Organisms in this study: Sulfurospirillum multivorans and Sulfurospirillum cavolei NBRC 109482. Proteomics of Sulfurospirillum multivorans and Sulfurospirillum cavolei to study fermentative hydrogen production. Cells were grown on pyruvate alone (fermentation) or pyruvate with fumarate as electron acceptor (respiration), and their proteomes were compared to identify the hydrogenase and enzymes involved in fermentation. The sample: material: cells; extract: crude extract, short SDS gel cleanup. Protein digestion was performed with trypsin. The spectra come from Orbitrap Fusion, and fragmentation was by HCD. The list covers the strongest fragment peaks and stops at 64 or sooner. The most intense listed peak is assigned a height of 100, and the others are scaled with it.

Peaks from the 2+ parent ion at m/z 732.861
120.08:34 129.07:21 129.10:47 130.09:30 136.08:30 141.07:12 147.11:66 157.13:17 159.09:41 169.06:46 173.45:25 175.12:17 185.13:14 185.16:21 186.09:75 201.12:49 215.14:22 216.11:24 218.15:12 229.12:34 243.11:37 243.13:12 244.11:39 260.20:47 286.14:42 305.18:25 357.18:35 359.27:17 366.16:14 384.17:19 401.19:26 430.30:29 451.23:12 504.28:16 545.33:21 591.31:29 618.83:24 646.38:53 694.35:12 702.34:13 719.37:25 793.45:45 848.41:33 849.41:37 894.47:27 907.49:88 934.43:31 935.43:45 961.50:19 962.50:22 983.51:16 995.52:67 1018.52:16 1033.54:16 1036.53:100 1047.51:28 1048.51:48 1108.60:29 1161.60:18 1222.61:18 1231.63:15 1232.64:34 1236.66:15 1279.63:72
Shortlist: {"GQGWENFTDAVIK": 0.99}
PTMs: none
Calculated monoisotopic mass: 1463.7045 Da
From protein: Uracil-DNA glycosylase (ung, A0AA86AIR1)
Organism: Sulfurospirillum multivorans
Observed mass: 1463.707 Da
Ion assignments: 120.08 imm F | 129.10 y1-H2O | 130.09 y1-NH3 | 147.11 y1 | 159.09 imm W | 169.06 b2-NH3 | 186.09 b2 | 216.11 int. GW-CO | 243.11 b3 | 244.11 int. GW | 260.20 y2 | 286.14 int. DAV | 359.27 y3 | 430.30 y4 | 545.33 y5 | 646.38 y6 | 793.45 y7 | 907.49 y8 | 1018.52 y9-H2O | 1036.53 y9 | 1222.61 y10 | 1279.63 y11
Looks chimeric with: VEDATRFDILALEQSAQSAK, charge 3, m/z 731.38; its peaks: 218.15 y2 | 229.12 b2 | 305.18 y3 | 504.28 y5 | 591.31 y6 | 719.37 y7 | 848.41 y8 | 934.43 b8 | 961.50 y9 | 1047.51 b9 | 1231.63 b11